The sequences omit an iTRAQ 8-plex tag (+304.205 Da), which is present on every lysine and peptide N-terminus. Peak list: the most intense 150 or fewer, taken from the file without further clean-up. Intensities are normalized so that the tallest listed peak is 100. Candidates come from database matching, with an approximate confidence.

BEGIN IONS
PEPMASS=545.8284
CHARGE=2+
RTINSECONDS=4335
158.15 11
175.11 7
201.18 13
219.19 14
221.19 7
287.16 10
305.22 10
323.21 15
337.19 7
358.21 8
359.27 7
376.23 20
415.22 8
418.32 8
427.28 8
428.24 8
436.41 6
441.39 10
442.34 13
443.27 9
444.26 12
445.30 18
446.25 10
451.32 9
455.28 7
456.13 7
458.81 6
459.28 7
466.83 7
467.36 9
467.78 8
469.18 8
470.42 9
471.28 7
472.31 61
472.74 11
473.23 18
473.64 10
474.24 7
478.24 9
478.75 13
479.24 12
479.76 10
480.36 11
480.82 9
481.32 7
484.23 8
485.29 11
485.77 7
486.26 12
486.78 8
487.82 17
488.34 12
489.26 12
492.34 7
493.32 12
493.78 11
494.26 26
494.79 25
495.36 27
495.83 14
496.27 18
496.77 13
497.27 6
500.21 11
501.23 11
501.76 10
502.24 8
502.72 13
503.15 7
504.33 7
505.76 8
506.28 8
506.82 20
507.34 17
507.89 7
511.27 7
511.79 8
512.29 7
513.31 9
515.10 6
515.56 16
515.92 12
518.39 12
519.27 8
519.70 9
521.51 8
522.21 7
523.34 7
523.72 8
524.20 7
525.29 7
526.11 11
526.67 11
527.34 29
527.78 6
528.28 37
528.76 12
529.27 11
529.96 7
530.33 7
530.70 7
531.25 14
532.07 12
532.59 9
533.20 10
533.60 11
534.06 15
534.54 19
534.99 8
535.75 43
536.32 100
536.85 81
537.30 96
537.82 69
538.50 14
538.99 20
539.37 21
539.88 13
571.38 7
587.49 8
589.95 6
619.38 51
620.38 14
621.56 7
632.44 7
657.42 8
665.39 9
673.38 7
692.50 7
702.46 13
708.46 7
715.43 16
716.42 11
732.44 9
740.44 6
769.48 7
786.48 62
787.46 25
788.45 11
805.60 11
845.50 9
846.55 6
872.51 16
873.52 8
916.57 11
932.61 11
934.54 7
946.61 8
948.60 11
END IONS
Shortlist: {"AQDILAR": "about even"}
Fragment matches: {"175.11": "y1", "376.23": "b1", "455.28": "y4-NH3", "472.31": "y4", "486.26": "b2-H2O", "504.33": "b2", "536.85": "p-H2O++", "587.49": "y5", "619.38": "b3", "620.38": "b3 iso1", "715.43": "y6", "732.44": "b4", "845.50": "b5", "846.55": "b5 iso1", "916.57": "b6"}

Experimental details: The sample comes from Mus musculus. Experimental condition: material: brain; treatment: in vivo formaldehyde crosslinking (transcardiac perfusion); extract: anti-PrP immunoprecipitation eluate (HuM-D18 Fab), tryptic peptides. The digestion used trypsin. Fragmentation: CID; instrument: Orbitrap Fusion. Low-resolution MS/MS; allow 0.5 m/z on fragment masses.